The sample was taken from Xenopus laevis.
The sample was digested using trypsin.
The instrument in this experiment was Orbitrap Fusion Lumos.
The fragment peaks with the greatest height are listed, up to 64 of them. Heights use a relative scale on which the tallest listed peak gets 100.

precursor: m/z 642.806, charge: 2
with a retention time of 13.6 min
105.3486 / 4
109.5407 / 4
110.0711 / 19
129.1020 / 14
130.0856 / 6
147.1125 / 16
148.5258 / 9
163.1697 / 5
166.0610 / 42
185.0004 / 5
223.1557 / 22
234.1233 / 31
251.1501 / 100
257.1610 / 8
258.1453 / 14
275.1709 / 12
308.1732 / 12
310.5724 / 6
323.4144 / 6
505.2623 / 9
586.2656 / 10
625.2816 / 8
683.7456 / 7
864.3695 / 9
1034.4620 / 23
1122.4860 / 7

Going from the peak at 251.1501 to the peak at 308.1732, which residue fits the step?
The peaks are 57.0231 apart, matching glycine (G) with residue mass 57.0215.

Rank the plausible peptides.
LHGIDEDTEQK (confidence 99%)

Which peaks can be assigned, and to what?
b2 = 251.1501; y9 = 1034.4620; a2 = 223.1557; immonium H = 110.0711; y1 = 147.1125; y2-NH3 = 258.1453; y1-H2O = 129.1020; y2 = 275.1709; b3 = 308.1732; y10²⁺ = 586.2656; y4 = 505.2623; y7 = 864.3695; y2-H2O = 257.1610; y1-NH3 = 130.0856